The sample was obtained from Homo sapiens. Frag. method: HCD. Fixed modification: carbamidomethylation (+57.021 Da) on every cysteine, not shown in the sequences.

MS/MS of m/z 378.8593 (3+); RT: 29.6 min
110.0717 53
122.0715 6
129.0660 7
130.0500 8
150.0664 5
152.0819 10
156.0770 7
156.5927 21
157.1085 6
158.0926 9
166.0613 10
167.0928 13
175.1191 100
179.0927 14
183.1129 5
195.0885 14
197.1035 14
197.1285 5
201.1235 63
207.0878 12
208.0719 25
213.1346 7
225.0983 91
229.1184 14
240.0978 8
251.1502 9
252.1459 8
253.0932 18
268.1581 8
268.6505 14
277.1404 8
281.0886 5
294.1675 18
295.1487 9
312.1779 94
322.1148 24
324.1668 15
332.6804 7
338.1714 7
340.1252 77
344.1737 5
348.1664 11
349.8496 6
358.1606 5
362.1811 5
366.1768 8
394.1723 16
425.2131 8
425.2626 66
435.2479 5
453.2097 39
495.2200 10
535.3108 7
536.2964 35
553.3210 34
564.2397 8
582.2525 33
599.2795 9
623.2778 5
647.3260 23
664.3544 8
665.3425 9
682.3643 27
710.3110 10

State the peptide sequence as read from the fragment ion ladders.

The precursor ion (m/z 378.8593, charge 3+) has a neutral mass of 1133.556 Da.

y-ion ladder, read starting at the C-terminus, from H2O plus a proton (19.018):
y1 175.1191: +156.1013 = R
y2 312.1779: +137.0588 = H
y3 425.2626: +113.0847 = L/I
y4 553.3210: +128.0584 = Q
y5 682.3643: +129.0433 = E
Whole peptide (MH+) minus the last y ion: 452.20 = an unread stretch

Here is the b series, read from the N-terminus and starting from a proton (1.007):
b2 225.0983: +224.0910 = a gap that may be H + S (this step gives no order)
b3 340.1252: +115.0269 = D
b4 453.2097: +113.0845 = L/I
b5 582.2525: +129.0428 = E
b6 710.3110: +128.0585 = Q
(MH+ - H2O) less the final b ion: 406.24 = an unread stretch

So far the sequence reads [gap 224.0910]DLEQLHR, with masses in place of the unread parts. Leu and Ile weigh the same, so both are written L.

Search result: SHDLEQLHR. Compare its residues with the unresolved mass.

Gap 224.0910 -> SH (224.091)
Calculated mass 1133.558 Da; observed 1133.556 Da.

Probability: 0.99
Assigned peaks: 110.0717 = imm H, 156.5927 = y2++, 157.1085 = y1-H2O, 158.0926 = y1-NH3, 175.1191 = y1, 197.1035 = a2, 201.1235 = internal DL-CO, 207.0878 = b2-H2O, 213.1346 = y3++, 225.0983 = b2, 229.1184 = internal DL, 251.1502 = internal LH, 253.0932 = internal HD, 268.6505 = y4-NH3++, 294.1675 = y2-H2O, 295.1487 = y2-NH3, 312.1779 = y2, 322.1148 = b3-H2O, 332.6804 = y5-H2O++, 340.1252 = b3, 349.8496 = y8+++, 358.1606 = internal DLE, 366.1768 = internal HDL, 425.2131 = a4, 425.2626 = y3, 453.2097 = b4, 495.2200 = internal HDLE, 535.3108 = y4-H2O, 536.2964 = y4-NH3, 553.3210 = y4, 564.2397 = b5-H2O, 582.2525 = b5, 664.3544 = y5-H2O, 665.3425 = y5-NH3, 682.3643 = y5, 710.3110 = b6